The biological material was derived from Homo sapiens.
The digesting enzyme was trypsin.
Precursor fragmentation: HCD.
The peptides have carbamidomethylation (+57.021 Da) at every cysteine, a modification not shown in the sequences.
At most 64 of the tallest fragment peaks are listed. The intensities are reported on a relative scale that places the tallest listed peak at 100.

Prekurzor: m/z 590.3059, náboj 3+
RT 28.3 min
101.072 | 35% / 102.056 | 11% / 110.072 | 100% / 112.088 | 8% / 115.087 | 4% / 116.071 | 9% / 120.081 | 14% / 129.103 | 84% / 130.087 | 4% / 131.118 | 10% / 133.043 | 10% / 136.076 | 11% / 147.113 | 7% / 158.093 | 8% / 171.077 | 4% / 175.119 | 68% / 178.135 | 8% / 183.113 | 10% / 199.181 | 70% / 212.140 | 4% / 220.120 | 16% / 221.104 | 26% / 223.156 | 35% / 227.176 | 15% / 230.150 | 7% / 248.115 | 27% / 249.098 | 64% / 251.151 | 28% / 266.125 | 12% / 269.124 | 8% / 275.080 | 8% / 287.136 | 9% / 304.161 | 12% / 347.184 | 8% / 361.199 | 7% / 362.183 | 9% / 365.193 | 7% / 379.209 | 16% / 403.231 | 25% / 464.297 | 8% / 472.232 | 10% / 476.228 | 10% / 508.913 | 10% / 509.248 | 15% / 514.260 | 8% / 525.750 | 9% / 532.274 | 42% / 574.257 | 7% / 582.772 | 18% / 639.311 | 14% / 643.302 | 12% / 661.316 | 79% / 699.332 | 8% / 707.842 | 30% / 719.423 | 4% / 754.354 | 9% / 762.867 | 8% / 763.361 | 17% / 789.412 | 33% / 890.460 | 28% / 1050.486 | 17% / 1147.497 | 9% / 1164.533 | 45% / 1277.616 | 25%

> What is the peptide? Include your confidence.
LLQHLNCTKEEVER
Certainty: near certain
Other candidates: none close

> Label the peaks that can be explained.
{"imm. Q": 101.07, "imm. E": 102.06, "imm. H": 110.07, "imm. R-NH3": 112.09, "imm. C(cam)": 133.04, "y1-NH3": 158.09, "y1": 175.12, "a2": 199.18, "internal TK-H2O": 212.14, "internal HL-CO": 223.16, "b2": 227.18, "internal TK": 230.15, "internal HL": 251.15, "internal QH": 266.13, "internal NC": 275.08, "y2-NH3": 287.14, "y2": 304.16, "internal HLN": 365.19, "internal LQH": 379.21, "y3": 403.23, "y11(3+)": 472.23, "y4-H2O": 514.26, "y8(2+)": 525.75, "y4": 532.27, "y9-NH3(2+)": 574.26, "y9(2+)": 582.77, "y10(2+)": 639.31, "y5-H2O": 643.30, "y5": 661.32, "y11-NH3(2+)": 699.33, "y11(2+)": 707.84, "b6": 719.42, "y12-H2O(2+)": 762.87, "y12-NH3(2+)": 763.36, "y6": 789.41, "y7": 890.46, "y8": 1050.49, "y9-NH3": 1147.50, "y9": 1164.53, "y10": 1277.62}